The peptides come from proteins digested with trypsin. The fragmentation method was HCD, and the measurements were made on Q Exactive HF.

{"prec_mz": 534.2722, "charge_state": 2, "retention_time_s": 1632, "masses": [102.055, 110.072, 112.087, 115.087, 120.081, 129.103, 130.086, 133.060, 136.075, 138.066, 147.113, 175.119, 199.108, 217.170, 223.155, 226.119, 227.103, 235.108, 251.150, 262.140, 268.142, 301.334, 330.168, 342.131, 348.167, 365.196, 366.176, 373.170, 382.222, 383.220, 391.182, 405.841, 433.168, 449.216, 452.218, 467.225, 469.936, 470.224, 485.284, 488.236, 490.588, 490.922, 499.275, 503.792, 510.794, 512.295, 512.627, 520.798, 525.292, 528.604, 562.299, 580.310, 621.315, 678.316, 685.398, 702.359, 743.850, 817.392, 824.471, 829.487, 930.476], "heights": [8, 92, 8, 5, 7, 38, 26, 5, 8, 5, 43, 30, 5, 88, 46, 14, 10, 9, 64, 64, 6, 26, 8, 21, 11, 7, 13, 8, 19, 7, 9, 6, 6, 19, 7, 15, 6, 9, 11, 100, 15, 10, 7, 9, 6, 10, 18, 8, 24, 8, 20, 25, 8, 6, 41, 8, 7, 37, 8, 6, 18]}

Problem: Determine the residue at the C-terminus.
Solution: K = lysine.

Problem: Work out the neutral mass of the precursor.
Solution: With 1.00728 as the proton mass, (m/z − 1.00728) × 2 = 1066.530 Da.

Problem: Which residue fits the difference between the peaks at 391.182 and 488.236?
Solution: They sit 97.054 apart, and that matches proline (P) (residue mass 97.053).

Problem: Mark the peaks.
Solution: y_1 +K = 147.113 | y_2 +D = 262.140 | y_3 +E = 391.182 | y_4 +P = 488.236 | y_6 +TI = 702.359 | y_7 +D = 817.392 | y_8 +L = 930.476 | b_2 +HL = 251.150 | b_3 +D = 366.176 | b_4 +T = 467.225 | b_5 +I = 580.310 | y_1-H2O = 129.103 | y_1-NH3 = 130.086 | y_3-H2O = 373.170 | y_4-H2O = 470.224 | b_3-H2O = 348.167 | b_4-H2O = 449.216 | b_5-H2O = 562.299 | b_8-H2O++ = 452.218 | a_2 = 223.155 | int(PE-CO) = 199.108 | int(PE) = 227.103 | int(LDT) = 330.168 | int(PED) = 342.131 | Imm-E = 102.055 | Imm-H = 110.072

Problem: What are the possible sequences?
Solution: HLDTIPEDK (0.99)

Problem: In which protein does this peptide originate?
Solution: Cyclin-dependent kinase 14 (Cdk14, O35495), residues 61 to 69.